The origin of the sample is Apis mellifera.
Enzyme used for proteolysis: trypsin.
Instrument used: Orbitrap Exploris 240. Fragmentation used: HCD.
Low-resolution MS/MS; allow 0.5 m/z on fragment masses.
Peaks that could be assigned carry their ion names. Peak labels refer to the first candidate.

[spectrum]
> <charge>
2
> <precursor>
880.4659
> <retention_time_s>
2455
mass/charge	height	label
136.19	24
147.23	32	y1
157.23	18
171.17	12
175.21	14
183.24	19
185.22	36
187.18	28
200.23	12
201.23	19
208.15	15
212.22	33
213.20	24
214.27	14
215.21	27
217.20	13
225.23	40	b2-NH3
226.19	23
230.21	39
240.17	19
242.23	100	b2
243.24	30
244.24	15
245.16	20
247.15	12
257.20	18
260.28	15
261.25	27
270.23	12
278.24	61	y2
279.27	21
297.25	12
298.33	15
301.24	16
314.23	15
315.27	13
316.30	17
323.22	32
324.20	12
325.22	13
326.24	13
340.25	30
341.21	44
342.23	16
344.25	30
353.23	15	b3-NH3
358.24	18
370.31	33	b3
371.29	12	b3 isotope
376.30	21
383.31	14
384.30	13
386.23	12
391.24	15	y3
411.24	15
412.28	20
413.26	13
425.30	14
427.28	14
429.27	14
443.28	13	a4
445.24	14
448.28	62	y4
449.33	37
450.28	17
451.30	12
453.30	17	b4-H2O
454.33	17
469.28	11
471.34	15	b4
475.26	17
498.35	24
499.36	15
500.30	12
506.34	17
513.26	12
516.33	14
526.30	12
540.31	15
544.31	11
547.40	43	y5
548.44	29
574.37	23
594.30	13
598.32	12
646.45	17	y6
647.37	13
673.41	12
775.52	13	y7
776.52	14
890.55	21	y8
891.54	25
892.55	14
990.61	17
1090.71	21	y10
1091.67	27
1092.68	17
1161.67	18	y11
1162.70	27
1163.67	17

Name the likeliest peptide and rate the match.
LQQTQATVDEVVGIMK
Assignment confidence: 99%